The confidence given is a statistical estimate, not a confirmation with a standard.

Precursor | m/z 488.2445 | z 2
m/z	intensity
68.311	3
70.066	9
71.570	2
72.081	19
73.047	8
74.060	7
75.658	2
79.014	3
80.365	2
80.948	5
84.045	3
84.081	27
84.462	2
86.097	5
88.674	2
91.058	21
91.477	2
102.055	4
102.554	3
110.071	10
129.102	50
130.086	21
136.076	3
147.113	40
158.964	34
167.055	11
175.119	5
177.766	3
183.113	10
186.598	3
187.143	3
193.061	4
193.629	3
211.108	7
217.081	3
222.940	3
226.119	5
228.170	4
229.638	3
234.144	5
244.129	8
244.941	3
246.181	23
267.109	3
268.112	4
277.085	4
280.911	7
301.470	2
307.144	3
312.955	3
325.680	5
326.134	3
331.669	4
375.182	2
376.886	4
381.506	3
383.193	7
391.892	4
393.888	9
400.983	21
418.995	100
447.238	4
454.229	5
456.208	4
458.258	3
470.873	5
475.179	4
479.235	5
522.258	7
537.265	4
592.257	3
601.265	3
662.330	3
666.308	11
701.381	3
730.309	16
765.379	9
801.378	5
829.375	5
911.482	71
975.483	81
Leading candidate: [Gln->pyro-Glu]-QVDKM[Oxidation]EVK
Confidence: secure
Modifications: cyclisation to pyroglutamate on the N-terminus and oxidation on M5 | Formula: C41H70N10O15S | Precursor error: +0.2 ppm | Explained intensity: 46% | Cleavages seen: 6 of 7 | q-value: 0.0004 | Observed mass: 974.474 Da
Peaks accounted for: 72.081 (immonium V), 84.045 (a1), 84.081 (immonium K-NH3), 102.055 (immonium E), 129.102 (y1-H2O), 130.086 (y1-NH3), 147.113 (y1), 183.113 (a2), 211.108 (b2), 228.170 (y2-H2O), 246.181 (y2), 325.680 (y5^2), 326.134 (b3), 383.193 (y6^2), 454.229 (b4), 458.258 (y4-CH4SO), 479.235 (parent-H2O^2), 522.258 (y4), 537.265 (b5-CH4SO), 601.265 (b5), 666.308 (b6-CH4SO), 701.381 (y6-CH4SO), 730.309 (b6), 765.379 (y6), 801.378 (a7), 829.375 (b7), 975.483 (parent)

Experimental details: Organism: Nitrososphaera viennensis EN76. Sample details: strain: EN76; material: membrane fraction; medium: freshwater medium with ammonium chloride and pyruvate; setting: continuous bioreactor culture; extract: n-dodecyl-beta-D-maltoside solubilised membrane proteins, gel bands. The sample was digested using trypsin. Instrument | Q Exactive HF. Where isotope peaks gave a fragment's charge, it was converted to its singly charged m/z.